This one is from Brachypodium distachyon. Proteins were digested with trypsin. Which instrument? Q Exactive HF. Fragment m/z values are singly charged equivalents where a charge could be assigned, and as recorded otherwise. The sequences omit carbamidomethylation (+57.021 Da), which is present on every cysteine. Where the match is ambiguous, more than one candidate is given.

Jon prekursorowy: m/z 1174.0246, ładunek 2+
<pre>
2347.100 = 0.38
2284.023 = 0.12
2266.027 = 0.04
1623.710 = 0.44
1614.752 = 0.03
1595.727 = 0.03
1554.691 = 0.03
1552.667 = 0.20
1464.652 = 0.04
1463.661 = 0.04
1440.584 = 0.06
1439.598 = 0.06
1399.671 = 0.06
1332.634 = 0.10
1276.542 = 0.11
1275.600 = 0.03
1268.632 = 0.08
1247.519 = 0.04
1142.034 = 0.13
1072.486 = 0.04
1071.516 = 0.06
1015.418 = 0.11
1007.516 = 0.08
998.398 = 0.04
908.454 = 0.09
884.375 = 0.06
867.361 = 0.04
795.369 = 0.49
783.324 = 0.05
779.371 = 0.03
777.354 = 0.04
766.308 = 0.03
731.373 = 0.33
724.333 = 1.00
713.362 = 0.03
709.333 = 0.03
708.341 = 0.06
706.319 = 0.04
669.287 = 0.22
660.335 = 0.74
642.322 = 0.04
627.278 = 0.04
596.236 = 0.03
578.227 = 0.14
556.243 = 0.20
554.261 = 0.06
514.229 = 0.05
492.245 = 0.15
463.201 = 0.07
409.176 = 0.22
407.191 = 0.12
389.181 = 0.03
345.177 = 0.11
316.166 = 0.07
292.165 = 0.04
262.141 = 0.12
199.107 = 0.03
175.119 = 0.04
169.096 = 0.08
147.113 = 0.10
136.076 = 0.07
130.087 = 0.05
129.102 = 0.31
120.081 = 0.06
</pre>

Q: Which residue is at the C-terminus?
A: Lysine, K.

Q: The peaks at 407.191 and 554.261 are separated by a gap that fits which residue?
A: Observed 147.070, residue mass 147.068, matched to phenylalanine (F).

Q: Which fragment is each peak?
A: immonium F = 120.081, y1-H2O+ = 129.102, y1-NH3+ = 130.087, immonium Y = 136.076, y1+ = 147.113, internal-AP = 169.096, y2+ = 262.141, b2+ = 292.165, internal-PAF = 316.166, y3-CH4SO+ = 345.177, b3-H2O+ = 389.181, b3+ = 407.191, y3+ = 409.176, internal-PAFM[Oxidation] = 463.201, y4-CH4SO+ = 492.245, b4+ = 554.261, y4+ = 556.243, internal-PAFM[Oxidation]D = 578.227, y5+ = 627.278, y6-CH4SO+ = 660.335, b5+ = 669.287, y6-H2O+ = 706.319, y6+ = 724.333, y7-CH4SO+ = 731.373, b6-NH3+ = 766.308, y7-H2O+ = 777.354, b6+ = 783.324, y7+ = 795.369, b7-NH3+ = 867.361, b7+ = 884.375, y8+ = 908.454, b8-NH3+ = 998.398, y9-CH4SO+ = 1007.516, b8+ = 1015.418, y9+ = 1071.516, y12-CH4SO+ = 1268.632, y11+ = 1275.600, b11+ = 1276.542, y12+ = 1332.634, y13-CH4SO+ = 1399.671, b12+ = 1439.598, y13+ = 1463.661, b13+ = 1552.667, a14+ = 1595.727, y15-CH4SO+ = 1614.752, b14+ = 1623.710

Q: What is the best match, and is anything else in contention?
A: KYDFDNTMGGFYIAPAFM[Oxidation]DK
Reliability: very high, 99%
Lower-ranked matches: none

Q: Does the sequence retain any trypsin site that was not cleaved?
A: 1; cleavage was missed after K1.

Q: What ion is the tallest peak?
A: The peak at m/z 724.333 belongs to y6+, i.e. the last 6 residues (PAFMDK), charge 1+.

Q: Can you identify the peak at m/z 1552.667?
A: That peak, m/z 1552.667, is b13+: the first 13 residues (KYDFDNTMGGFYI), charge 1+.